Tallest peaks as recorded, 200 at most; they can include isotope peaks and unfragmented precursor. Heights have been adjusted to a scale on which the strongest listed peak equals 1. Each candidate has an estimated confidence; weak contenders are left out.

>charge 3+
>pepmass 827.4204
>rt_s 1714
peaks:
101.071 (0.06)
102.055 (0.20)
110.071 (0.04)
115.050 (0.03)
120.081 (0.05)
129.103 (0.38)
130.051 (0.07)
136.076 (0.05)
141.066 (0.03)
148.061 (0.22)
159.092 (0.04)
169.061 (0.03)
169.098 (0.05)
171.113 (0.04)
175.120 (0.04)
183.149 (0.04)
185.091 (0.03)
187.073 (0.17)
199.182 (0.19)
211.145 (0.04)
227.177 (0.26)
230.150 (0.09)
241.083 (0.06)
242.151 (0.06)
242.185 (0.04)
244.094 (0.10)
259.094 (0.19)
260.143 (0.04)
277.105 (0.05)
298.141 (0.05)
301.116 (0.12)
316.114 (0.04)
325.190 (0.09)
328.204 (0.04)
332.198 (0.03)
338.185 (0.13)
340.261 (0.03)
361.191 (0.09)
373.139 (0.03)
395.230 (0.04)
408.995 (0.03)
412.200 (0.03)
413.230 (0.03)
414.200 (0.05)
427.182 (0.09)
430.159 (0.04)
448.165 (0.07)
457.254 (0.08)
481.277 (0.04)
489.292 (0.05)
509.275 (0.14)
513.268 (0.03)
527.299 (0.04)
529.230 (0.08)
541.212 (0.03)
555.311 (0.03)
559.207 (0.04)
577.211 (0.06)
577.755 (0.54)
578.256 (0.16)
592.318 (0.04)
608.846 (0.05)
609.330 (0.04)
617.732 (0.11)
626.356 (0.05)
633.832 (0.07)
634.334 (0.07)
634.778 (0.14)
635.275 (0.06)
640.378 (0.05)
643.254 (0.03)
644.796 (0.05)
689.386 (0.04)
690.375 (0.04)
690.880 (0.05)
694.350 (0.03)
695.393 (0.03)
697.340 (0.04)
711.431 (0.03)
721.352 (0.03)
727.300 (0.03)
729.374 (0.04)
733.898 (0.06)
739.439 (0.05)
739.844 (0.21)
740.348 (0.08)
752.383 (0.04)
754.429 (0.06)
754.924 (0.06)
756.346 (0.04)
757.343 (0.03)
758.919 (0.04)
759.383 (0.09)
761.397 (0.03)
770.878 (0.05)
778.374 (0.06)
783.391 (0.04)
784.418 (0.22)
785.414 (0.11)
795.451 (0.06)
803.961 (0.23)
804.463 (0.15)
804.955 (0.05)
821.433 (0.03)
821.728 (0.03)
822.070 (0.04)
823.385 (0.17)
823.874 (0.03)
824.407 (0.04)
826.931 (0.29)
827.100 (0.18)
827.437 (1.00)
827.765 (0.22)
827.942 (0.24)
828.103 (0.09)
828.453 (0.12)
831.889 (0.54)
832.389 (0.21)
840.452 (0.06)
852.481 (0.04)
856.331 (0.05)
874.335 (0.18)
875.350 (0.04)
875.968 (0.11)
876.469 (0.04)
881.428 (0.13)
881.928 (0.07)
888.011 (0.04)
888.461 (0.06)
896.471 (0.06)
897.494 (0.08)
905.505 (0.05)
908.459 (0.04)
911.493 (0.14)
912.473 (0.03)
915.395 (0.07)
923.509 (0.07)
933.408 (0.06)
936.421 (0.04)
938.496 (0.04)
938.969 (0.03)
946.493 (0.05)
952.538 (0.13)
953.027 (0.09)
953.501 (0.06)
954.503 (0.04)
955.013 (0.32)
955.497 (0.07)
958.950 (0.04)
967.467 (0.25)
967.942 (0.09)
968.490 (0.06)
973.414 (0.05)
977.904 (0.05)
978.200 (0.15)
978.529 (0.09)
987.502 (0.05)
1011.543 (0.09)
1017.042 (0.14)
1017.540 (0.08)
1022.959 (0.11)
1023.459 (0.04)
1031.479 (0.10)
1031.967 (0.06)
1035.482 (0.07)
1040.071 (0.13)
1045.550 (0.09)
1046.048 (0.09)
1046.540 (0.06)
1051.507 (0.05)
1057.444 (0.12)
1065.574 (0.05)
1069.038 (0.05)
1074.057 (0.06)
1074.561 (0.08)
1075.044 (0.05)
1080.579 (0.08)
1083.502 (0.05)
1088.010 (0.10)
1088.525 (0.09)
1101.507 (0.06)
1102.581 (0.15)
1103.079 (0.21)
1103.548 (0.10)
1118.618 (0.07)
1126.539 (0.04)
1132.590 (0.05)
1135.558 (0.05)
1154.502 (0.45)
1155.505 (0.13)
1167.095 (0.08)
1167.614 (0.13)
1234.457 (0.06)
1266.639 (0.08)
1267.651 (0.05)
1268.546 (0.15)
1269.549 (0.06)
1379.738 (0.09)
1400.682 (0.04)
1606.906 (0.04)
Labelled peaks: y1 = 148.061, y2 = 277.105, y5 = 448.165, y6 = 577.211, y9 = 874.335, y10 = 973.414, y11 = 1101.507, y14 = 1400.682, b2 = 230.150, b3 = 361.191, b4 = 489.292, b7 = 896.471, b9 = 1080.579, b11 = 1266.639, b11++ = 633.832, b12 = 1379.738, b12++ = 690.375, b13++ = 754.429, b14 = 1606.906, b14++ = 803.961, b15++ = 852.481, b16++ = 888.011, b17++ = 952.538, b18++ = 1017.042, b19++ = 1045.550, b20++ = 1074.057, b21++ = 1102.581, b22++ = 1167.095, y1-H2O = 130.051, y2-H2O = 259.094, y3-H2O = 316.114, y4-H2O = 373.139, y5-H2O = 430.159, y6-H2O = 559.207, y9-H2O = 856.331, y11-H2O = 1083.502, y18-H2O++ = 938.969, y20-H2O++ = 1051.507, b14-NH3++ = 795.451, precursor-NH3+++ = 821.728, internal ALG = 242.151, internal EGG = 244.094, internal PAE = 298.141, internal EGGG = 301.116, internal FAL = 332.198, internal PAEE = 427.182, internal PYFAL = 592.318, imm. E = 102.055, imm. F = 120.081, imm. Y = 136.076, b11++ isotope = 634.334, b12++ isotope = 690.880, b13++ isotope = 754.924, b14++ isotope = 804.463, precursor-NH3+++ isotope = 822.070, b18++ isotope = 1017.540, b19++ isotope = 1046.048, b19++ 2nd isotope = 1046.540, b20++ isotope = 1074.561, b21++ isotope = 1103.079, b11 isotope = 1267.651
Proposed peptides:
- TKMKPYFALGELKVPAEEGGGEE (99%)
PTMs: none
Calculated monoisotopic mass: 2479.2305 Da
Mass error: +3.6 ppm
Explained intensity: 27%
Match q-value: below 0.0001
Protein match: Ketoisovalerate oxidoreductase subunit VorA (DEACI_0622, A0A8S0XAK0)
Location: 229-251
Species: Acididesulfobacillus acetoxydans
Observed mass: 2479.239 Da
Order not fixed by the main ion series: T1-K2, P5-F7, A8-L9, G10-E11

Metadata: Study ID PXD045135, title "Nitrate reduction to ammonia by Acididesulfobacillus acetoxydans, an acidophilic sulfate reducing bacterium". The specimen is from Acididesulfobacillus acetoxydans. Recorded for this sample: strain: DSM 29876; material: cells; medium: anoxic basal medium with glycerol and yeast extract; time: mid-exponential phase; treatment: sulfate as electron acceptor (20 mM sulfate). Digestion enzyme: trypsin. Run on Orbitrap Exploris 480, fragmented with HCD.